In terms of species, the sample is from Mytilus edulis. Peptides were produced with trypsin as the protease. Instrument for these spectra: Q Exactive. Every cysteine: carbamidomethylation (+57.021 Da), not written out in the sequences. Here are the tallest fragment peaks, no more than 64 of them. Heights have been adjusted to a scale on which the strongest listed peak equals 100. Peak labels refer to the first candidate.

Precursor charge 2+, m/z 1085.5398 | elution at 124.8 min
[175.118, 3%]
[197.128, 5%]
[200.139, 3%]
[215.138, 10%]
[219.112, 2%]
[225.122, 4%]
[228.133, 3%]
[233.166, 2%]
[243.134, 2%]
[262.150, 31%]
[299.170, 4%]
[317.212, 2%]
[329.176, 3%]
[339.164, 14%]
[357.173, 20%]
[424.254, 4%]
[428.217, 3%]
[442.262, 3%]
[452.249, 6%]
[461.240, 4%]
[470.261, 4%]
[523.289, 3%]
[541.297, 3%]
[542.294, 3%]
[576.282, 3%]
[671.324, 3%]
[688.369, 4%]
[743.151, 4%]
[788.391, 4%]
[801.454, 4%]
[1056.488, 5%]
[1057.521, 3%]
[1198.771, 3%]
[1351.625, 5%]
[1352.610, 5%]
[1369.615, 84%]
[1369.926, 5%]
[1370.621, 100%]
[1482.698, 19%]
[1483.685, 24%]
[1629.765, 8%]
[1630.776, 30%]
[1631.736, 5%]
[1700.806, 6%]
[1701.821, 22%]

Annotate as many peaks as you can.
ion	m/z
y(1)	175.118
y(2)	262.150
y(9)	1056.488
y(12)	1369.615
y(13)	1482.698
y(14)	1629.765
y(15)	1700.806
b(2)	243.134
b(3)	357.173
b(4)	470.261
b(5)	541.297
b(6)	688.369
b(7)	801.454
y(12)-H2O	1351.625
y(12)-NH3	1352.610
b(2)-H2O	225.122
b(3)-H2O	339.164
b(4)-H2O	452.249
b(5)-H2O	523.289
a(2)	215.138
a(3)	329.176
a(4)	442.262
int IN-CO	200.139
int AF	219.112
int IN	228.133
int NIA	299.170
y(12) 13C	1370.621

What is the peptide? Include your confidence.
{"EINIAFLPSESQTYSLDSR": 0.99}

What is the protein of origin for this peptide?
STXBP1 (MEDL_53419, A0A8S3U5K4), residues 129 to 147 (not unique: other genes encoding it, 1).

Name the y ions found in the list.
y1, y2, y9, y12, y13, y14 and y15.

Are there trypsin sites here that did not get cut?
No missed cleavages.

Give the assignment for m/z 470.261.
m/z 470.261 is labelled b(4), which refers to the first 4 residues (EINI), charge 1+.